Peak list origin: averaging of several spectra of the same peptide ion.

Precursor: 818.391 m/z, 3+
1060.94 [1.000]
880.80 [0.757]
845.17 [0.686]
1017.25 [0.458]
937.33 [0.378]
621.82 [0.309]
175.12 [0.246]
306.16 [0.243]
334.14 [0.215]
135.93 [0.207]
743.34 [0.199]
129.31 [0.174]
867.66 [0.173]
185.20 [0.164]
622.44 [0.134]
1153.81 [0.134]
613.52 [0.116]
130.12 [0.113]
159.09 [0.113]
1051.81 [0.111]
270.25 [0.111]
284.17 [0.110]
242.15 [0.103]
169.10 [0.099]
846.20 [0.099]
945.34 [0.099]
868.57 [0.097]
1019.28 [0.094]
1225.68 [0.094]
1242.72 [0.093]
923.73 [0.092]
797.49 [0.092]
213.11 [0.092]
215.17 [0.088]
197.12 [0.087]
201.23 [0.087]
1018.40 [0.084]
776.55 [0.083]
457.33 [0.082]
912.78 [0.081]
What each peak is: 175.12: y1; 1242.72: y11; 621.82: y11(2+); 743.34: y13(2+); 845.17: y15(2+); 880.80: y16(2+); 937.33: y17(2+); 1017.25: y18(2+); 1060.94: y19(2+); 1153.81: y20(2+); 334.14: b2; 912.78: b16(2+); 306.16: a2; 159.09: immonium W
What it could be:
1. M[+15.9949]WSC[+57.0215]LAGFIEPGESLEEAVRR (confidence 90%)
2. MW[+15.9949]SC[+57.0215]LAGFIEPGESLEEAVRR (confidence 10%)
Same sequence; the site is what is uncertain.
Elemental formula: C106H165N29O34S2
Theoretical neutral mass: 2452.1515 Da
Cleavages seen: 10 of 20

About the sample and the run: Organism(s): Zea mays. Fragmentation technique: HCD. Fragment masses are of low resolution, good to about 0.5 m/z.